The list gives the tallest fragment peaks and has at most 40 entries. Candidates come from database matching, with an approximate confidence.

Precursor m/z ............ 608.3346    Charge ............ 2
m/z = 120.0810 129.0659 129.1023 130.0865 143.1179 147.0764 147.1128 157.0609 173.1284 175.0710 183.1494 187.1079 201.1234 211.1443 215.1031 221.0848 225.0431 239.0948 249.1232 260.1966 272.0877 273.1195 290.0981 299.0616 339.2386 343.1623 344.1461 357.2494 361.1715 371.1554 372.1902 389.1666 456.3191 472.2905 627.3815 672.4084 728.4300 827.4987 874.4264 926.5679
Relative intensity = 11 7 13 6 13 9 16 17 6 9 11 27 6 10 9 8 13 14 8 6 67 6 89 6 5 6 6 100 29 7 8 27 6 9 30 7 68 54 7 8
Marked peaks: [(147.1128, "y1 +K"), (260.1966, "y2 +L"), (357.2494, "y3 +P"), (456.3191, "y4 +V"), (627.3815, "y6 +GN"), (728.4300, "y7 +T"), (827.4987, "y8 +V"), (926.5679, "y9 +V"), (175.0710, "b2 +SS"), (290.0981, "b3 +D"), (389.1666, "b4 +V"), (129.1023, "y1-H2O"), (130.0865, "y1-NH3"), (339.2386, "y3-H2O"), (157.0609, "b2-H2O"), (272.0877, "b3-H2O"), (371.1554, "b4-H2O"), (147.0764, "a2"), (361.1715, "a4"), (173.1284, "internal-VT-CO"), (183.1494, "internal-PL-CO"), (187.1079, "internal-DV-CO"), (201.1234, "internal-VT"), (211.1443, "internal-PL"), (215.1031, "internal-DV"), (273.1195, "internal-TGN"), (372.1902, "internal-VTGN")]
Peptide: SSDVVTGNVPLK
How sure: 99%
Mods: none
Formula: C52H90N14O19
Monoisotopic mass: 1214.6507 Da
Intensity explained: 85%
Bond coverage: 9 of 11
Protein match: Cancer/testis antigen 55 (CT55, Q8WUE5)
Precursor neutral mass: 1214.655 Da
Residues whose order the peaks leave open: G7-N8

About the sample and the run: Sample organism: Homo sapiens. Fragmentation used: HCD.